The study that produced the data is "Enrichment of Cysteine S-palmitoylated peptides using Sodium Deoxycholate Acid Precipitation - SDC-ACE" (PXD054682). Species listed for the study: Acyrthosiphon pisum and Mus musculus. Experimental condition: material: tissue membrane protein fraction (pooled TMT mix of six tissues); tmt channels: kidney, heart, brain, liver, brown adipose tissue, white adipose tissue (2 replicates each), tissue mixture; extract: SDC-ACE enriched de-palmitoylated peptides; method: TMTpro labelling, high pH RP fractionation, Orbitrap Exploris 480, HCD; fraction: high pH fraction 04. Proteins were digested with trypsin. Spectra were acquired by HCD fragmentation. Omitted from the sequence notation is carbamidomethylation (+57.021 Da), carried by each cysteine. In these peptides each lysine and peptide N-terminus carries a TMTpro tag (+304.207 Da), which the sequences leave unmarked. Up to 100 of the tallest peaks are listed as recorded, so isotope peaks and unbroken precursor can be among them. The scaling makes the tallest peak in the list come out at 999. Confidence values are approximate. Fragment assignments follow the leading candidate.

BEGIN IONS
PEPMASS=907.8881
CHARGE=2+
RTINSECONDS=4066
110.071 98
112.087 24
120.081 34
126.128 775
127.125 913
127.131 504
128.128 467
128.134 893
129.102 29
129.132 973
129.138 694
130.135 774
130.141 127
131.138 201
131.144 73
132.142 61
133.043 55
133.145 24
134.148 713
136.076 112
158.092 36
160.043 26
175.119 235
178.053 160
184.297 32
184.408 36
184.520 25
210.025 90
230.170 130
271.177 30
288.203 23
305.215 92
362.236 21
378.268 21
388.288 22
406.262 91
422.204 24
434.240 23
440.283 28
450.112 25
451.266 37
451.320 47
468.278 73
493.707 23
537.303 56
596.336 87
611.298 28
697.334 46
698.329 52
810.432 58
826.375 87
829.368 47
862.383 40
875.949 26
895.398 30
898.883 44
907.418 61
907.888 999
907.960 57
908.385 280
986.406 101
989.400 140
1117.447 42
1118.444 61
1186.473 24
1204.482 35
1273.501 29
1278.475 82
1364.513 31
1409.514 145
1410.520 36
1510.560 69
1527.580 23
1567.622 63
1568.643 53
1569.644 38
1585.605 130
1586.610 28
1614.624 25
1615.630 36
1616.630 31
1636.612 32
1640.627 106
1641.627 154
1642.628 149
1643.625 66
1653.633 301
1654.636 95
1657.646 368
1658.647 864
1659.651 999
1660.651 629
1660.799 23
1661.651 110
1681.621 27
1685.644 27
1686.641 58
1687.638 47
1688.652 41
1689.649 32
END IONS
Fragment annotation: 112.087 is immonium R-17, 126.128 is tag reporter, 127.125 is tag reporter, 127.131 is tag reporter, 128.128 is tag reporter, 128.134 is tag reporter, 129.132 is tag reporter, 129.138 is tag reporter, 130.135 is tag reporter, 130.141 is tag reporter, 131.138 is tag reporter, 131.144 is tag reporter, 132.142 is tag reporter, 133.043 is immonium C(cam), 133.145 is tag reporter, 134.148 is tag reporter, 136.076 is immonium Y, 158.092 is y1-17, 175.119 is y1, 271.177 is y2-17, 288.203 is y2, 305.215 is intact tag, 378.268 is a1, 406.262 is b1, 434.240 is y3-17, 450.112 is int CEC, 451.266 is y3, 537.303 is b2, 611.298 is y4, 697.334 is b3, 698.329 is y5, 826.375 is b4, 829.368 is y6, 898.883 is p-18^2, 907.888 is p^2, 908.385 is p^2 M+1, 986.406 is b5, 989.400 is y7, 1117.447 is b6, 1118.444 is y8, 1186.473 is b7-18, 1204.482 is b7, 1278.475 is y9, 1364.513 is b8, 1409.514 is y10, 1410.520 is y10 M+1, 1527.580 is b9
What it could be:
1) TMCECMSCYLR: secure
Monoisotopic mass: 1813.7614 Da; Mass error: +0.1 ppm; Observed mass: 1813.762 Da